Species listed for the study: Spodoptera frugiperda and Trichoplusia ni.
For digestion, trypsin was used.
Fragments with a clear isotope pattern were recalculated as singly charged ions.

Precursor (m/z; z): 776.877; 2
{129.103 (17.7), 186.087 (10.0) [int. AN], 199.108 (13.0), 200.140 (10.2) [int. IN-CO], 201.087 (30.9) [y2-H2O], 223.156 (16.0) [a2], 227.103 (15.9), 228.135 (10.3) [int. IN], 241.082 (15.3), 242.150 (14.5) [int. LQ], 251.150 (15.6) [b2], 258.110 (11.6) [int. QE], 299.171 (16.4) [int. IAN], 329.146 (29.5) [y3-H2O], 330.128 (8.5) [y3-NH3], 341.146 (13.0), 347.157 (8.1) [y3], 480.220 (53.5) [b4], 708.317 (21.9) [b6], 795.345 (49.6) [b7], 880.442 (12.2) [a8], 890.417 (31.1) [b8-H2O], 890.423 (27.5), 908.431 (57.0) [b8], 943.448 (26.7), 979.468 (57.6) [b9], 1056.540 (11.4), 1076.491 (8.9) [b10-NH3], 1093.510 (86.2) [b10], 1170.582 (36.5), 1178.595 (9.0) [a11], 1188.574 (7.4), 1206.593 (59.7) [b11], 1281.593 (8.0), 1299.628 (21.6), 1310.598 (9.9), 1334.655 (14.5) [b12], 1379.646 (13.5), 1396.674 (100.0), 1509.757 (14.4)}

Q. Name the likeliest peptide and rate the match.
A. HINDPMSIANLQEA
Reliability: 99%

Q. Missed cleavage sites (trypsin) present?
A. The peptide contains none.

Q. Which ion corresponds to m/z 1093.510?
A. Ion b10 is the peak at m/z 1093.510: the first 10 residues (HINDPMSIAN), charge 1+.

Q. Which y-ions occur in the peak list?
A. y3.

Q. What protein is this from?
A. glutamate synthase (NADH) (LOC118262156, A0A9R0EEA1, Spodoptera frugiperda), residues 820 to 833; number of other genes with the same peptide: 2.